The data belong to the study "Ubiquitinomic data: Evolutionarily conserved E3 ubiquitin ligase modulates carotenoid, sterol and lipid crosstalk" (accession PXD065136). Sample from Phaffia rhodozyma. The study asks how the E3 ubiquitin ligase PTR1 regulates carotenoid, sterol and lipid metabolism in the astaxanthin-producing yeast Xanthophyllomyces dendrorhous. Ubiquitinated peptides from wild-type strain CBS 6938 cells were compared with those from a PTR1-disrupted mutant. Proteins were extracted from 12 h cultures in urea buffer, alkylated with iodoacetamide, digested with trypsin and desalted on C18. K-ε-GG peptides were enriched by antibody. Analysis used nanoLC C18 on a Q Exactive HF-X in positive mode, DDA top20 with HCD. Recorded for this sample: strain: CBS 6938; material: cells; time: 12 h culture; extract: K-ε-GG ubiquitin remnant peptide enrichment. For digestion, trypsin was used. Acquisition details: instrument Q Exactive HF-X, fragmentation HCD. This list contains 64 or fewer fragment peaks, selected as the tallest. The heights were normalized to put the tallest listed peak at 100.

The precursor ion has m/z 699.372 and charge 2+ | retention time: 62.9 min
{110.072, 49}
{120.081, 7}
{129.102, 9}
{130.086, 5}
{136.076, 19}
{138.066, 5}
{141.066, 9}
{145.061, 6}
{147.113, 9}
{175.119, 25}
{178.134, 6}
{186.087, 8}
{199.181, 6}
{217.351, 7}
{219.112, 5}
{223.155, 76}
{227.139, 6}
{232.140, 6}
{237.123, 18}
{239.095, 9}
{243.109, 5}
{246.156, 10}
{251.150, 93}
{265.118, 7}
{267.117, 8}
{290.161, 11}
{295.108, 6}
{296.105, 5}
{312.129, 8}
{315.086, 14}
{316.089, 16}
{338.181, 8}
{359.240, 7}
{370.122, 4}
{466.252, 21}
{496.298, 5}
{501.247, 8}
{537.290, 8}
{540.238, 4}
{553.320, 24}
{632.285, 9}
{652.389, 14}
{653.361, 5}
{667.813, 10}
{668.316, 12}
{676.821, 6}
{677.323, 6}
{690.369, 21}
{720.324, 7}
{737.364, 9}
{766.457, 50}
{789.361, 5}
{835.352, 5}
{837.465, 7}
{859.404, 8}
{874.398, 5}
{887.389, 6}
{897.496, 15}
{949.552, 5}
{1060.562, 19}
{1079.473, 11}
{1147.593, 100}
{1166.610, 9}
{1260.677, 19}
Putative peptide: HLSYMPIVAGGPR
Confidence: very high
Competing matches: n/a
Calculated monoisotopic mass: 1396.7285 Da | Bond coverage: 6 of 12 | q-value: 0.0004 | Species: Phaffia rhodozyma | Order taken from the database: P6-P12
Identified fragments:
ion	m/z
y_1	175.12
y_8	766.46
y_9	897.50
y_10	1060.56
y_11	1147.59
y_12	1260.68
b_2	251.15
b_3	338.18
b_4	501.25
b_5	632.29
a_2	223.16
parent-H2O 2+	690.37
internal AGG	186.09
imm(H)	110.07
imm(Y)	136.08